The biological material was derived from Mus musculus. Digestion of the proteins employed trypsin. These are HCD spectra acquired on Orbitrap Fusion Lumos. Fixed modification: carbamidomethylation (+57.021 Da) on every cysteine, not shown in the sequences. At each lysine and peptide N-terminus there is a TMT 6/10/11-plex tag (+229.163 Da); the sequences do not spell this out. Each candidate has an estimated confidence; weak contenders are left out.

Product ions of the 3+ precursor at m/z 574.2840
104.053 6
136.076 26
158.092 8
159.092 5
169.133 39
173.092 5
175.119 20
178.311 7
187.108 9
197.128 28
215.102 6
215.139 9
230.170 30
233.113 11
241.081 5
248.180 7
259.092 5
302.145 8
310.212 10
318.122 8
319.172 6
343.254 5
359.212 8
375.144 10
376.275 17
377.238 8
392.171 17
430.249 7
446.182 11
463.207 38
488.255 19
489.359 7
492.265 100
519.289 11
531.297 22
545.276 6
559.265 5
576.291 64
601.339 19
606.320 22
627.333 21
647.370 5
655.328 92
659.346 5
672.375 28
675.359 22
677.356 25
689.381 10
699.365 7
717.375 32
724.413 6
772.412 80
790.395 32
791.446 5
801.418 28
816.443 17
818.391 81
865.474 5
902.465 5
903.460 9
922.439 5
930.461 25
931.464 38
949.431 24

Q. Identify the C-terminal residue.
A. Residue: arginine (R).

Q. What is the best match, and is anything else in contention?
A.
  FDYYMPVIAGCR (99%)

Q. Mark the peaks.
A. 492.265: b2, 655.328: b3, 818.391: b4, 772.412: y7, 576.291: y5, 169.133: PV-CO internal, 463.207: y4, 790.395: a4, 230.170: whole tag, 197.128: PV internal, 136.076: Y immonium, 949.431: b5, 675.359: y6, 627.333: a3, 175.119: y1, 392.171: y3, 446.182: y4-NH3, 310.212: PVI internal, 375.144: y3-NH3, 903.460: y8, 377.238: b1, 158.092: y1-NH3, 318.122: y2-NH3, 104.053: M immonium, 559.265: y5-NH3
Likely co-fragmented peptide: EELAEELASSLSGR, charge 3, m/z 573.97; its peaks: 319.172: y3, 488.255: b2, 519.289: y5, 601.339: b3, 606.320: y6, 672.375: b4, 677.356: y7, 801.418: b5, 930.461: b6